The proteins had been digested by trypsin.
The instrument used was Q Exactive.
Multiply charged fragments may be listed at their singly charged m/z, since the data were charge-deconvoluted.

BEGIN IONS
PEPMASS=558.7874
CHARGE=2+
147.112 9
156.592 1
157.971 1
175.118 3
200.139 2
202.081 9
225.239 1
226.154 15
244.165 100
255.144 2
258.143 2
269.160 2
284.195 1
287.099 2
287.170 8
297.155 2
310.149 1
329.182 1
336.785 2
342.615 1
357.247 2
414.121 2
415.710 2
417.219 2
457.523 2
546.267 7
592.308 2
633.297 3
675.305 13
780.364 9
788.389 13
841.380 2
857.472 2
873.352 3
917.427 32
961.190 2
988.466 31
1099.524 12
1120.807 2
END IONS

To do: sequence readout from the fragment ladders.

The precursor sits at m/z 558.7874 with charge 2+, so the neutral mass is 1115.560 Da.

y ladder, read from the C-terminal end, beginning with water plus a proton (19.018):
y1 175.118: +156.100 = R
y3 417.219: +242.101 = maybe N + Q; order not shown
y4 546.267: +129.048 = E
y5 675.305: +129.038 = E
y6 788.389: +113.084 = L/I
y7 917.427: +129.038 = E
y8 988.466: +71.039 = A
Subtracting the last y ion from MH+: 128.10 = K

The b ladder begins at 1.007 (a proton) and is read from the N-terminus:
b2 200.139: +199.132 = maybe A + K; order not shown
b3 329.182: +129.043 = E

Together the steps give KAELEE[242.101 Da]R, with each open stretch written as its mass. L is written for L/I.

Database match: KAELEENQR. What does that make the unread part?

242.101 = NQ (calculated 242.102)
The peptide's calculated mass is 1115.557 Da.

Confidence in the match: 99%
Annotated peaks:
m/z 175.118: y1 +R
m/z 417.219: y3 +NQ
m/z 546.267: y4 +E
m/z 675.305: y5 +E
m/z 788.389: y6 +L
m/z 917.427: y7 +E
m/z 988.466: y8 +A
m/z 200.139: b2 +KA
m/z 329.182: b3 +E